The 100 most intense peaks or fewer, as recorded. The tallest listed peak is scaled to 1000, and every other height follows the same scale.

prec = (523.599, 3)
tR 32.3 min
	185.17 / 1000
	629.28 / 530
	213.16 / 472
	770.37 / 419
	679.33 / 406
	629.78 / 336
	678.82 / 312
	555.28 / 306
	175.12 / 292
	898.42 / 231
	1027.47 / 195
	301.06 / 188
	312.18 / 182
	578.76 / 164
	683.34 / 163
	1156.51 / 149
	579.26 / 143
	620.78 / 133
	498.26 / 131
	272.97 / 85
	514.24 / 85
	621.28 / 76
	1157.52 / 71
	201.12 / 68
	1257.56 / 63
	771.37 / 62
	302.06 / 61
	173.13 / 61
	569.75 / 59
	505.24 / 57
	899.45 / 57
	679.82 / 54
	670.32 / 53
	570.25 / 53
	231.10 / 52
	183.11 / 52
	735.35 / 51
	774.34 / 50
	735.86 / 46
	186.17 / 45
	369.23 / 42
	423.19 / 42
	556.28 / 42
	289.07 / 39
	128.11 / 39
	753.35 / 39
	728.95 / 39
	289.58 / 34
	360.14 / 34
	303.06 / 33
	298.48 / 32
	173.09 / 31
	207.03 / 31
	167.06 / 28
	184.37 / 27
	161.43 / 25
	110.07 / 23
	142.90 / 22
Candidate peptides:
* VLVTEEQSQGWHR - confident
Molecular formula: C68H105N21O22
Monoisotopic mass: 1567.7743 Da
Bonds covered: 12 of 12
From protein: T-cell antigen CD7 (CD7, P09564)
Location: 129-141
Order not fixed by the main ion series: none
Annotation:
- y1, 175.12
- y2, 312.18
- y3, 498.26
- y4, 555.28
- y5, 683.34
- y6, 770.37
- y7, 898.42
- y8, 1027.47
- y8++, 514.24
- y9, 1156.51
- y9++, 578.76
- y10, 1257.56
- y10++, 629.28
- y11++, 678.82
- y12++, 735.35
- b2, 213.16
- y6-NH3, 753.35
- y8-H2O++, 505.24
- y9-H2O++, 569.75
- y10-NH3++, 620.78
- a2, 185.17
- internal-VT-CO, 173.13
- internal-VT-H2O, 183.11
- internal-VT, 201.12
- internal-TE, 231.10
- internal-TEE, 360.14
- H immonium, 110.07
- a2 iso1, 186.17
- y4 iso1, 556.28
- y9-H2O++ iso1, 570.25
- y9++ iso1, 579.26
- y10-NH3++ iso1, 621.28
- y10++ iso1, 629.78
- y11++ iso1, 679.33
- y12++ iso1, 735.86
- y6 iso1, 771.37
- y9 iso1, 1157.52

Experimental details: Sample species: Homo sapiens. Fragmentation method: HCD.